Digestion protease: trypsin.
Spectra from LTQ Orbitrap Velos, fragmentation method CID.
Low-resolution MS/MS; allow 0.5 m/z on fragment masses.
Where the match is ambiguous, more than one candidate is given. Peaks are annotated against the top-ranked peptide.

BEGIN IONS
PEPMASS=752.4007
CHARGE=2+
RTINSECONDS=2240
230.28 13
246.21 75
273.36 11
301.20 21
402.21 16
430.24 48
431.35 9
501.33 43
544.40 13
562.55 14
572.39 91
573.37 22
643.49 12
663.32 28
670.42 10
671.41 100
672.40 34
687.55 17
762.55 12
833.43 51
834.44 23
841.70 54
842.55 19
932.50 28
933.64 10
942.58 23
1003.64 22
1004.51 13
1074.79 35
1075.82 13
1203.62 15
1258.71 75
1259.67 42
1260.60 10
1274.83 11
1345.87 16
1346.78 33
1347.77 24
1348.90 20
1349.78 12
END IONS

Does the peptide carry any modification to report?
Yes, as follows: a TMT 6/10/11-plex tag on the N-terminus.

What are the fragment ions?
246.21  y2 +AR
663.32  y7
762.55  y8 +V
833.43  y9 +A
932.50  y10 +V
1003.64  y11 +A
1074.79  y12 +A
1203.62  y13 +E
301.20  b1 +(+229.16)-A
430.24  b2 +E
501.33  b3 +A
572.39  b4 +A
671.41  b5 +V
841.70  b7 +AV
942.58  b8 +T
1258.71  b12
273.36  a1
402.21  a2
544.40  a4
643.49  a5
431.35  b2 M+1
573.37  b4 M+1
672.40  b5 M+1
834.44  y9 M+1
842.55  b7 M+1
933.64  y10 M+1
1004.51  y11 M+1
1075.82  y12 M+1
1259.67  b12 M+1

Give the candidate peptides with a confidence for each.
- (+229.16)-AEAAVAVTGGSDAR (99%)

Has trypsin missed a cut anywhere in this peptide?
No site was missed.

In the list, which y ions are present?
y2, y7, y8, y9, y10, y11, y12 and y13.

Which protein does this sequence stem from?
Formate/nitrite transporter (PECAL_4P16880, A0A8J2WZZ1), residues 36 to 49.

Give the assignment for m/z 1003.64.
m/z 1003.64: y11, the last 11 residues (AVAVTGGSDAR), charge 1+.